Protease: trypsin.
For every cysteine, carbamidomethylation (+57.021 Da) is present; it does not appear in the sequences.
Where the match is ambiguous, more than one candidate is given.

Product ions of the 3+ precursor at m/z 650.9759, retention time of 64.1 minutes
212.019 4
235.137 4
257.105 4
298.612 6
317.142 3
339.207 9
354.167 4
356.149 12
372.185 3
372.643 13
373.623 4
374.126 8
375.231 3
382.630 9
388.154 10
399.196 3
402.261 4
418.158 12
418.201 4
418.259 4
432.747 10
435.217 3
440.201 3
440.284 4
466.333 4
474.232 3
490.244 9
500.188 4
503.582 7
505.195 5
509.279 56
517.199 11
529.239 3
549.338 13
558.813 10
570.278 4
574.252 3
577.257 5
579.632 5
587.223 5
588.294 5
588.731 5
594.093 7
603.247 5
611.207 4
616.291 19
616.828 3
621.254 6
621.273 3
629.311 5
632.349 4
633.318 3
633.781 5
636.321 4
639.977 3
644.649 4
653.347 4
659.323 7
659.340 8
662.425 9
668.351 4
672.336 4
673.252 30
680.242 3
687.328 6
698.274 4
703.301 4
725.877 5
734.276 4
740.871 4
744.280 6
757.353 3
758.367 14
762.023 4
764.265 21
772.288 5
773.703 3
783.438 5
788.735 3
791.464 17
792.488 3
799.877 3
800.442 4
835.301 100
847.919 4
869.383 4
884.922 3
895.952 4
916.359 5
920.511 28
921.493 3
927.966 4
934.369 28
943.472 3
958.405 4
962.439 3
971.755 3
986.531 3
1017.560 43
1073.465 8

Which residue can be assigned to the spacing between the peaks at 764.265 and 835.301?
With a residue mass of 71.037, alanine (A) matches the gap of 71.036.

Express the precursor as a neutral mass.
It is 1949.906 Da, since (m/z − 1.00728) × 3 gives that value.

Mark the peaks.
{"y5": 549.338, "y6 +L": 662.425, "y7 +E": 791.464, "y8 +E": 920.511, "y9 +P": 1017.560, "y9^2+": 509.279, "y10^2+ +V": 558.813, "b4": 517.199, "b6 +SC": 764.265, "b6^2+": 382.630, "b7 +A": 835.301, "b7^2+": 418.158, "b8 +V": 934.369, "b8-18": 916.359, "PEELFA internal": 687.328}

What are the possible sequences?
HSYESCAVPEELFAAIK
Match confidence: 0.99

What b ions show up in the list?
b4, b6, b7 and b8.

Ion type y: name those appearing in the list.
y5, y6, y7, y8, y9 and y10.

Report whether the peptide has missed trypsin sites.
Zero.

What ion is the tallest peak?
m/z 835.301: b7, the first 7 residues (HSYESCA), charge 1+.